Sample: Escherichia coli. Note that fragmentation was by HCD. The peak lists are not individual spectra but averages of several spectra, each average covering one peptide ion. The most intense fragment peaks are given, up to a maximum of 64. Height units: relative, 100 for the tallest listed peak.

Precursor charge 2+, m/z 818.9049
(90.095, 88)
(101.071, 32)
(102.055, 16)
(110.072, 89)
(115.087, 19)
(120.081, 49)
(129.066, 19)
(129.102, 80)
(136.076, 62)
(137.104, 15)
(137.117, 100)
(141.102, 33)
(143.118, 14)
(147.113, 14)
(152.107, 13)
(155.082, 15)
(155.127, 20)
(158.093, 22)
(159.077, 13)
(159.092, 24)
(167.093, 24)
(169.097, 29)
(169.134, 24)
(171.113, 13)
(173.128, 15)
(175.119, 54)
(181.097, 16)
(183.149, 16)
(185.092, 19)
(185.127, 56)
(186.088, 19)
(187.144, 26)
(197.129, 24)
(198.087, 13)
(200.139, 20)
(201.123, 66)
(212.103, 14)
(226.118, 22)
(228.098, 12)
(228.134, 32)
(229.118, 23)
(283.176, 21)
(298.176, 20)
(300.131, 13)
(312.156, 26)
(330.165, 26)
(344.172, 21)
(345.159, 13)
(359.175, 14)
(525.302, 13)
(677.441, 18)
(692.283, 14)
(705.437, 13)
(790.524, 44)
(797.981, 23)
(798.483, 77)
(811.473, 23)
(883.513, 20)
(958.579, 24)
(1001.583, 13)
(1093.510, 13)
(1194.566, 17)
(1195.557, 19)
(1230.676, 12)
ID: DITITTTAKSDEEGR (prob. 90%)
Chemical formula: C66H113N19O29 | Monoisotopic mass: 1635.7952 Da | Share of listed intensity explained: 17% | Species: Escherichia coli | Order not fixed by the main ion series: D1-I2, T6-K9, S10-G14
Matched peaks:
- imm. E, 102.055
- y1-NH3, 158.093
- y1, 175.119
- a2, 201.123
- b2, 229.118
- b3-H2O, 312.156
- b3, 330.165
- y6, 692.283
- y10, 1093.510
- y11, 1194.566
- y11 iso1, 1195.557